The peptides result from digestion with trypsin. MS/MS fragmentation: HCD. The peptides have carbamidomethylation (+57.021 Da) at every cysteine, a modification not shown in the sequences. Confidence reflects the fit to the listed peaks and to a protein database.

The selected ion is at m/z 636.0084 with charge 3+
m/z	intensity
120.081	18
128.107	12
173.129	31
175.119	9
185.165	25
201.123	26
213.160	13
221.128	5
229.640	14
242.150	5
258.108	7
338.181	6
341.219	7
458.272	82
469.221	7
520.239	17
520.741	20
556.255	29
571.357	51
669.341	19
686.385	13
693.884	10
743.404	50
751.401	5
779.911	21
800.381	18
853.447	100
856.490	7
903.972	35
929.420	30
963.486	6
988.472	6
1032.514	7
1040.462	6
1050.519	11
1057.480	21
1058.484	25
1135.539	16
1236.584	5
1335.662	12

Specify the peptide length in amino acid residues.
Number of residues: 18.

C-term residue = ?
Arginine [R].

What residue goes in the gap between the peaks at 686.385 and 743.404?
With a residue mass of 57.021, glycine (G) matches the gap of 57.019.

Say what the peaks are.
y1 175.119
y4 458.272
y4(2+) 229.640
y5 571.357
y6 686.385
y7 743.404
y8 856.490
y13(2+) 693.884
y14(2+) 751.401
y15(2+) 779.911
y16(2+) 853.447
y17(2+) 903.972
b2 201.123
b5 520.239
b9 963.486
b10 1050.519
b13 1335.662
y4-NH3(2+) 221.128
b10-H2O 1032.514
a2 173.129
imm(F) 120.081

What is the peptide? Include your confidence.
1. VTFGN[Deamidated]RVTSSLGDIPVSR 99%
Apparently also in the isolation window: VLQEMLSMYR, 2+, precursor 635.32. Ions: b2 213.160, y2 338.181, b3 341.219, y3 469.221, y4 556.255, y5 669.341, y6 800.381, y7 929.420, y8 1057.480